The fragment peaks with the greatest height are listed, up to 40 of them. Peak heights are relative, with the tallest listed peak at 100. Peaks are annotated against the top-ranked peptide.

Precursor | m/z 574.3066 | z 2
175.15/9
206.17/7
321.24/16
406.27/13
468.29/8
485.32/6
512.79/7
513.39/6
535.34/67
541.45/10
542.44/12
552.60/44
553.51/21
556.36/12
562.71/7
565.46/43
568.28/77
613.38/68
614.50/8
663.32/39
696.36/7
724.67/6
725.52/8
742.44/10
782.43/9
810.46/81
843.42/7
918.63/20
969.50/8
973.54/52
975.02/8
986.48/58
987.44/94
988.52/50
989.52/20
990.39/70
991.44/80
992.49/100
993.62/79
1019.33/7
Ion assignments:
175.15: y1 +R
485.32: y3 +FY
556.36: y4 +A
613.38: y5 +G
742.44: y6 +E
406.27: b1 +(tmtpro)-T
535.34: b2 +E
663.32: b4 +GA
810.46: b5 +F
973.54: b6 +Y
321.24: y2-NH3
468.29: y3-NH3
782.43: a5
565.46: prec-H2O^2
614.50: y5 isotope
Possible identities:
#1 (tmtpro)-TEGAFYR	near certain, 99%
PTMs: a TMTpro tag on the N-terminus | Chemical formula: C46[13C]7H79N11[15N]2O15 | Monoisotopic mass: 1146.5994 Da | Precursor mass error: -0.7 ppm | Share of listed intensity explained: 35% | Bond coverage: 6 of 6 | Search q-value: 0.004 | Protein: LIM and cysteine-rich domains protein 1 (LMCD1, Q9NZU5) | Organism: Homo sapiens | Observed mass: 1146.599 Da

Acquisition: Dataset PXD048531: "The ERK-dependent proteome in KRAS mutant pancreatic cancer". The sample comes from Homo sapiens. Urea lysis, reduction/alkylation, LysC/trypsin digestion, TMTpro 16-plex labelling, high-pH RP fractionation (24 proteome fractions; Fe-NTA then TiO2 phosphoenrichment), nanoLC C18 120 min on Orbitrap Fusion Lumos, SPS-MS3 for proteome, HCD MS2 for phosphoproteome. Conditions of this sample: material: cultured cells; health: pancreatic ductal adenocarcinoma (KRAS mutant); extract: total peptides (global proteome); multiplexed conditions: SCH772984 1 uM vs vehicle (DMSO), 1 h and 24 h; fraction: 16. enzyme=trypsin. Note that the data were acquired on Orbitrap Fusion Lumos with CID fragmentation. Fragment m/z values are accurate only to about 0.5.